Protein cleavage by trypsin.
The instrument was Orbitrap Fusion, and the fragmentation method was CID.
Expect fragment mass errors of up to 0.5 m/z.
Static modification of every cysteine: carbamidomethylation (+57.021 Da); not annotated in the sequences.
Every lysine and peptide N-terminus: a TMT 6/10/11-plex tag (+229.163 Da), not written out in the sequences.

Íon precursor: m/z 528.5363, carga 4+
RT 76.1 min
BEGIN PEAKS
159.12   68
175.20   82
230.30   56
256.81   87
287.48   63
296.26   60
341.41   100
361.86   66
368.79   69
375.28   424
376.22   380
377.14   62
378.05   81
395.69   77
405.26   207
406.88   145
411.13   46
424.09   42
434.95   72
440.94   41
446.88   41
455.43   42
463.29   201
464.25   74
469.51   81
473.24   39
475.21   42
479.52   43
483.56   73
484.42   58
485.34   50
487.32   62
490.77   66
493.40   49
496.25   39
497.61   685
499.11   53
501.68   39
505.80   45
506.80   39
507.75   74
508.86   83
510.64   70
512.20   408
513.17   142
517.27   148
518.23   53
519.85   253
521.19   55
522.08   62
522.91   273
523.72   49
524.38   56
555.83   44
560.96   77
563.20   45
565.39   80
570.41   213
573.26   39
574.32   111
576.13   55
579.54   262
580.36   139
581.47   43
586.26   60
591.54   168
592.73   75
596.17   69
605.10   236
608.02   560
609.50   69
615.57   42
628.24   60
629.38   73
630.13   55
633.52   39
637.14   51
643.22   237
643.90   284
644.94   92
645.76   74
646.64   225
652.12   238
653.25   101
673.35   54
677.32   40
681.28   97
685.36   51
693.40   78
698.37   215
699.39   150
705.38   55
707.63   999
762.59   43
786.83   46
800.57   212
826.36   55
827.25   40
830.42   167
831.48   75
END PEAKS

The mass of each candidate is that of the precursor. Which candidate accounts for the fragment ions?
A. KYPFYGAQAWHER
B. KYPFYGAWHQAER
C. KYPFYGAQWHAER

Select C (KYPFYGAQWHAER). Compare the matched b and y ions: 15 for A, 12 for B and 17 for C.

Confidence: 99%
What each peak is: {"y1": 175.20, "y3": 375.28, "y4": 512.20, "y4++": 256.81, "y5": 698.37, "y6": 826.36, "b4++": 497.61, "b5++": 579.54, "b6++": 608.02, "b8++": 707.63, "b9++": 800.57, "b12+++": 646.64, "y11++ or y5-NH3": 681.28, "imm(W)": 159.12, "y4 13C": 513.17}